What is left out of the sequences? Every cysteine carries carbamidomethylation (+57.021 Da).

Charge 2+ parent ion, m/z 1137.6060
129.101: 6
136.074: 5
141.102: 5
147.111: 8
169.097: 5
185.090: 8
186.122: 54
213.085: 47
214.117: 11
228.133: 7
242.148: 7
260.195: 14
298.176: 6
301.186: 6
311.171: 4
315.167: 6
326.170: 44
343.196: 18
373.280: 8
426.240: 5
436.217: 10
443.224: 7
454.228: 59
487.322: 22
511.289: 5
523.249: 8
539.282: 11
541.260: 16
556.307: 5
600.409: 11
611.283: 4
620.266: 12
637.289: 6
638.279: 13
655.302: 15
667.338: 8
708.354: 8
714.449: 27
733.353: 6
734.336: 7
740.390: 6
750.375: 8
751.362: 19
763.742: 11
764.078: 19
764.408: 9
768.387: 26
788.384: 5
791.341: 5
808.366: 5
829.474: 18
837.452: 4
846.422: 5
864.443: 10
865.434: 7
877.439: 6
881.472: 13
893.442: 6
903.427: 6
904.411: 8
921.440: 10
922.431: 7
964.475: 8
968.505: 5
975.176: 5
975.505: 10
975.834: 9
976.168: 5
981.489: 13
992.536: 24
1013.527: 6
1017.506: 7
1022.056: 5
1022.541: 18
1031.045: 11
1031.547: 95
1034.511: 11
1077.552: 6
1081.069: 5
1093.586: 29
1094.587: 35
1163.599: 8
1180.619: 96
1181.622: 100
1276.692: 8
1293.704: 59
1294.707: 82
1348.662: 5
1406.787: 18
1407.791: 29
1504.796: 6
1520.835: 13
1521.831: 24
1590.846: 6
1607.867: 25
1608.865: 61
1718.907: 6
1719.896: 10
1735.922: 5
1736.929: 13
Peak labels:
* 147.111 = y1 +K
* 260.195 = y2 +L
* 373.280 = y3 +L
* 487.322 = y4 +N
* 600.409 = y5 +L
* 714.449 = y6 +N
* 829.474 = y7 +D
* 992.536 = y8 +Y
* 1093.586 = y9 +T
* 1180.619 = y10 +S
* 1293.704 = y11 +L
* 1406.787 = y12 +L
* 1520.835 = y13 +N
* 1607.867 = y14 +S
* 1735.922 = y15 +Q
* 1031.045 = y18^2 +PDL
* 214.117 = b2 +NV
* 311.171 = b3 +P
* 539.282 = b5 +DL
* 667.338 = b6 +Q
* 981.489 = b9 +SNL
* 1094.587 = b10 +L
* 1181.622 = b11 +S
* 129.101 = y1-18
* 975.505 = y8-17
* 1276.692 = y11-17
* 1590.846 = y14-17
* 1718.907 = y15-17
* 1022.541 = y18-17^2
* 964.475 = b9-17
* 1077.552 = b10-17
* 1163.599 = b11-18
* 186.122 = a2
* 511.289 = a5
* 185.090 = PD-28 internal
* 213.085 = PD internal
* 228.133 = NL internal
* 242.148 = LQ internal
* 315.167 = SNL internal
* 326.170 = PDL internal
* 443.224 = LQSN internal
* 454.228 = PDLQ internal
* 541.260 = PDLQS internal
* 655.302 = PDLQSN internal
* 136.074 = imm. Y
* 1294.707 = y11 isotope
* 1407.791 = y12 isotope
* 1719.896 = y15-17 isotope
ID: NVPDLQSNLLSTYDNLNLLK (0.99)
PTMs: none
Chemical formula: C100H164N26O34
Theoretical neutral mass: 2273.1903 Da
Mass error: +3.1 ppm
Share of listed intensity explained: 64%
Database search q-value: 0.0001
Source protein: Zinc metalloprotease egy2 (KIW84_021136, A0A9D4YCN1)
Protein's organism: Pisum sativum
Precursor neutral mass: 2273.197 Da
Order not fixed by the main ion series: N1-V2, D4-L5

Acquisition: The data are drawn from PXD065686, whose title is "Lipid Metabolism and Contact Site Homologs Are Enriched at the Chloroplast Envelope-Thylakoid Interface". Organism(s): Lathyrus oleraceus. Proteins were proteolysed with trypsin. Mass spectrometer: Orbitrap Eclipse.